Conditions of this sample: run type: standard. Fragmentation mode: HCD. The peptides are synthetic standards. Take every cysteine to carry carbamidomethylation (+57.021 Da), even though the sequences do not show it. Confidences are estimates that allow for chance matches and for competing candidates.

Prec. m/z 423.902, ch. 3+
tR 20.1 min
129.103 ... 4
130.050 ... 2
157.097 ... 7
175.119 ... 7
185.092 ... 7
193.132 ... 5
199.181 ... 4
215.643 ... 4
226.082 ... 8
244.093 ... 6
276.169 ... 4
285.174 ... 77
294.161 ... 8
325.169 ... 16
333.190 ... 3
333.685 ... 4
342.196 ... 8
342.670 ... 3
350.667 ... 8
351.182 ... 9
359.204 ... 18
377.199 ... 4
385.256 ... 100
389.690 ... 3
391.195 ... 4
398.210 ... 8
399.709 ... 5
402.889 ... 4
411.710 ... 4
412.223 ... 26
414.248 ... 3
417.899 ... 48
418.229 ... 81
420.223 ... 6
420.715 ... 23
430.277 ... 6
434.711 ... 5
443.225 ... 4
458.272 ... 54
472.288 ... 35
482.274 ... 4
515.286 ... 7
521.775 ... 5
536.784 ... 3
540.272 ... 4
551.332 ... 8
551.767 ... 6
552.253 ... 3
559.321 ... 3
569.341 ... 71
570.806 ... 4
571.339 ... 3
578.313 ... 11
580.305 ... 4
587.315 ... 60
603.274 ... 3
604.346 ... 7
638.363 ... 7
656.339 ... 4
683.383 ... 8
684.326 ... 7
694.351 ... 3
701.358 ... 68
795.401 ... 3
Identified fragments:
y1 +R	175.119
y3 +PI	385.256
y3++	193.132
y4 +S	472.288
y5 +P	569.341
y5++	285.174
y6 +N	683.383
y6++	342.196
b3 +RTT	359.204
b4 +V	458.272
b5 +E	587.315
b5++	294.161
b6 +N	701.358
b6++	351.182
b7++ +P	399.709
b8++ +S	443.225
y5-H2O	551.332
y5-H2O++	276.169
y6-H2O++	333.190
y6-NH3++	333.685
y7-NH3	795.401
b6-NH3	684.326
b6-NH3++	342.670
b7-NH3++	391.195
b8-NH3++	434.711
a4	430.277
a5	559.321
precursor-H2O+++	417.899
precursor-NH3+++	418.229
int PS-CO	157.097
int PS	185.092
int EN-H2O	226.082
int EN	244.093
Hits:
1. RTTVENPSPIR - 0.99
Molecular formula: C53H92N18O18; Bond coverage: 7 of 10; Neutral mass: 1268.684 Da